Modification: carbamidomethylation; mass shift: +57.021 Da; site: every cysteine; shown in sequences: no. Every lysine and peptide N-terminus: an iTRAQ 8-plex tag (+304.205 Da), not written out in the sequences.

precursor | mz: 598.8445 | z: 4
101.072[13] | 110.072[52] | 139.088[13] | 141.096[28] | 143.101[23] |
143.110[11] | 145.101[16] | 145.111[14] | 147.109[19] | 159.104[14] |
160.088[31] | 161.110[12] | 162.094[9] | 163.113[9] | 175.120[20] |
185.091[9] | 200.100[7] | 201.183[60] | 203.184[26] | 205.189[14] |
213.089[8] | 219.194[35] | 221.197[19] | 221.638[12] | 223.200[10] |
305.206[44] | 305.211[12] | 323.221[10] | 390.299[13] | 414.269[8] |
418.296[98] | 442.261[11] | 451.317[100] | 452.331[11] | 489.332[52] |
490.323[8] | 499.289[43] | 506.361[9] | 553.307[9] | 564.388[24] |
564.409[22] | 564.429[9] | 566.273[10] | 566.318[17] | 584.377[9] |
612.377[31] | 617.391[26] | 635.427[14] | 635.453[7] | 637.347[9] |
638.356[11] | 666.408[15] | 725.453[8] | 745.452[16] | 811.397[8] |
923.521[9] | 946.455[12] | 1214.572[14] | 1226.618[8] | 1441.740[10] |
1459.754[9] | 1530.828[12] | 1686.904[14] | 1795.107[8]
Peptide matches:
1) LAQQMENRPSVQAALK, probability 0.99
Formula: C89[13C]14H178N30[15N]2O30S | Precursor mass error: -1.2 ppm | Bonds covered: 9 of 15 | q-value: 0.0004 | From protein: Chromatin target of PRMT1 protein (Chtop, Q9CY57) | Species: Mus musculus | Order not fixed by the main ion series: M5-S10, V11-Q12
Peak labels: immonium Q at 101.072, whole tag at 305.211, a1 at 390.299, b1 at 418.296, y1 at 451.317, b2 at 489.332, y2 at 564.409, b3 at 617.391, y3 at 635.427, b4 at 745.452, b10-H2O at 1441.740, b10 at 1459.754, b12 at 1686.904

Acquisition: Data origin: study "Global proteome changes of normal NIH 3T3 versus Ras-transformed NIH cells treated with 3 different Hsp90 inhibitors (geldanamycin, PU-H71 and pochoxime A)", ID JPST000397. Species sampled: Mus musculus. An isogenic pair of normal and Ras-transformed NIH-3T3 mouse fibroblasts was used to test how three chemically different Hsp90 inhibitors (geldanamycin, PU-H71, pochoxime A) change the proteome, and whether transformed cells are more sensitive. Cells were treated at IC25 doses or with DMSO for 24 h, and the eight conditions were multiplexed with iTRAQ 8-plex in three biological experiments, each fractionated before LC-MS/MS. Conditions of this sample: material: cultured fibroblast cells; time: 24 h treatment; medium: DMEM with 10% fetal bovine serum; mixed in run: normal NIH-3T3 and Ras-transformed NIH-3T3 cells treated with vehicle (DMSO), geldanamycin, PU-H71 or pochoxime A. The digestion used trypsin. What were the spectra measured on? TripleTOF 5600.